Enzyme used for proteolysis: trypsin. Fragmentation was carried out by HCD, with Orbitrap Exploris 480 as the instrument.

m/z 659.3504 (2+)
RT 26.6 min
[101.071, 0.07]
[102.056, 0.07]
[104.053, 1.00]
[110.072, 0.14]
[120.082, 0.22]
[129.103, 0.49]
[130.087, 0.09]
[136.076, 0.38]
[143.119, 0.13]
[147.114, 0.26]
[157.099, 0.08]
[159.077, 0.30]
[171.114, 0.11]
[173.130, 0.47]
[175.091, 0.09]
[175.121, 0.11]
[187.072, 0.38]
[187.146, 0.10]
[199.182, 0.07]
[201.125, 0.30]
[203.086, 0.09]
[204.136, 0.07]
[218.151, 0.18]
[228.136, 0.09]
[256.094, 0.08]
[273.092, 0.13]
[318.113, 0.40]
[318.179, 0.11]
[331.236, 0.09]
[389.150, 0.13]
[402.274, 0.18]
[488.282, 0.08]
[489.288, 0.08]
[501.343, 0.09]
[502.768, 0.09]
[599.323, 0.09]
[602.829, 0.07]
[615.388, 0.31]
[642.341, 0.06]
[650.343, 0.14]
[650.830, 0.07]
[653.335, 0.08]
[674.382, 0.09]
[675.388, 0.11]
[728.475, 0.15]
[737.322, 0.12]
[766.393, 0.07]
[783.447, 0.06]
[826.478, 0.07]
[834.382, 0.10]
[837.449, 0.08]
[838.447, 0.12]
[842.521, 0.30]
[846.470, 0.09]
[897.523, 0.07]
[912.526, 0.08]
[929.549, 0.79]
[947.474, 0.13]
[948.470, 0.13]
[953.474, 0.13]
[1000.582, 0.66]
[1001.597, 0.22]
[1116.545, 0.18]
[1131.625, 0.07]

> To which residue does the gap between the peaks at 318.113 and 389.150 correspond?
The spacing of 71.037 matches alanine (A), whose residue mass is 71.037.

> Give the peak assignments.
147.114  y1
218.151  y2
331.236  y3
402.274  y4
501.343  y5
615.388  y6
728.475  y7
842.521  y8
929.549  y9
1000.582  y10
1131.625  y11
187.072  b2
318.113  b3
389.150  b4
129.103  y1-H2O
130.087  y1-NH3
201.125  y2-NH3
912.526  y9-NH3
159.077  a2
650.343  prec-H2O²⁺
650.830  prec-NH3²⁺
143.119  internal-VA-CO
171.114  internal-VA
175.091  internal-AM-CO
203.086  internal-AM
228.136  internal-NI
104.053  Imm-M

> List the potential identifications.
DAMASNINVALAK, probability 0.99